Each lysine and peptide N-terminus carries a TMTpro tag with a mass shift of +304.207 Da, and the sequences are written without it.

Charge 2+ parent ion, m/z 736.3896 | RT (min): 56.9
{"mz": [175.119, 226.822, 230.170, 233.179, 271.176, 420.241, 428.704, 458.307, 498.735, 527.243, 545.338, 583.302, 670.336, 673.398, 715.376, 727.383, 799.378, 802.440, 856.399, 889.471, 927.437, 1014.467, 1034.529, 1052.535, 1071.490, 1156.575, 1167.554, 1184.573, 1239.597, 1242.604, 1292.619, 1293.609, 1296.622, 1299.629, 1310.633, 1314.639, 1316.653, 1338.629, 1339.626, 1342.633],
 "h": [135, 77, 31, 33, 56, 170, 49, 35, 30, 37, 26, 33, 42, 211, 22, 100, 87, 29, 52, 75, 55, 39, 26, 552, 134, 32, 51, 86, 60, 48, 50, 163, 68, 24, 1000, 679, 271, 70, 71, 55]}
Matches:
1) DYSEGASGLLR, probability 0.99
Modified residues: only the fixed ones
Calculated monoisotopic mass: 1470.7639 Da
Precursor error: +0.5 ppm
Matched intensity: 41%
Cleavages seen: 10 of 10
Residues the ladder does not order: none
Assigned peaks: 1052.535 y10, 673.398 y7, 420.241 b1, 175.119 y1, 1071.490 b8, 727.383 parent-H2O^2, 799.378 b4, 1184.573 b9, 889.471 y9, 271.176 y2-NH3, 927.437 b6, 856.399 b5, 670.336 b3, 1014.467 b7, 458.307 y4, 583.302 b2, 1156.575 a9, 802.440 y8, 545.338 y5, 1034.529 y10-H2O

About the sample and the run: The sample was digested using trypsin. Measurements were performed with Orbitrap Fusion Lumos as the instrument.